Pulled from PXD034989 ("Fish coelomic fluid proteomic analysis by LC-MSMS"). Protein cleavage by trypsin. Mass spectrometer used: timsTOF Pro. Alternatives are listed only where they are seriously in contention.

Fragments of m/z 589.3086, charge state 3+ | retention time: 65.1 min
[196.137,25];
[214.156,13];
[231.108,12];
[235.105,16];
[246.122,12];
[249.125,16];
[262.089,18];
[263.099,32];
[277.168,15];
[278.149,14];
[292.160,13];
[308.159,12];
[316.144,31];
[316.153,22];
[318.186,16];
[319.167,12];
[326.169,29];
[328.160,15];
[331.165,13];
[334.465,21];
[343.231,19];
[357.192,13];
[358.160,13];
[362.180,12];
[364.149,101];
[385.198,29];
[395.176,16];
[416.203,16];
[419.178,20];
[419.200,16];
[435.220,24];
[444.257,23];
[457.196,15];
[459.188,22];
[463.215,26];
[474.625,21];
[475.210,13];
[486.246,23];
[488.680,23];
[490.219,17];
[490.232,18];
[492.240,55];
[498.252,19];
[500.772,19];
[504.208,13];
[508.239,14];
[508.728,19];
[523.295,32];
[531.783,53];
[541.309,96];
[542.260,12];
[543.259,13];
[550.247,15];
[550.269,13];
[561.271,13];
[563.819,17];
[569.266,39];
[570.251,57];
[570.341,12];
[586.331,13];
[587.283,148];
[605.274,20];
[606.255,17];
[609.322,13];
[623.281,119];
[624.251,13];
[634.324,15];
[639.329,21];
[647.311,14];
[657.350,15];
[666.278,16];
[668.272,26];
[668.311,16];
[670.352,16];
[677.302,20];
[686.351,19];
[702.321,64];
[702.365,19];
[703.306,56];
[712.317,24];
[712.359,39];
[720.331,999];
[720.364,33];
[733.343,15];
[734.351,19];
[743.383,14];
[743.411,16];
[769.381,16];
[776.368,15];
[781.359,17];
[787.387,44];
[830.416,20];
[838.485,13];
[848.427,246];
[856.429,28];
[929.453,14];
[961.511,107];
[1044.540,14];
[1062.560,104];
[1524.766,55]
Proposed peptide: QLTFDVTLKPMETSR
Certainty: 99%
Modifications: none; Calculated monoisotopic mass: 1764.9080 Da; Precursor mass error: -2.3 ppm; Explained intensity: 63%; Cleavages seen: 9 of 14; Observed mass: 1764.904 Da
Marked peaks: y4+ 492.240, y5+ 623.281, y6+ 720.331, y7+ 848.427, y8+ 961.511, y9+ 1062.560, y9++ 531.783, y12++ 712.359, y13+ 1524.766, b12++ 702.365, y4-NH3+ 475.210, y5-H2O+ 605.274, y5-NH3+ 606.255, y6-H2O+ 702.321, y6-NH3+ 703.306, y7-H2O+ 830.416, y7-NH3++ 416.203, y9-H2O+ 1044.540, b3-NH3+ 326.169, b5-H2O+ 587.283, b6-H2O+ 686.351, a2+ 214.156, internal TF 249.125, internal TLK 343.231, internal KPM 357.192, internal TFD 364.149, internal PMET 459.188, internal TFDV 463.215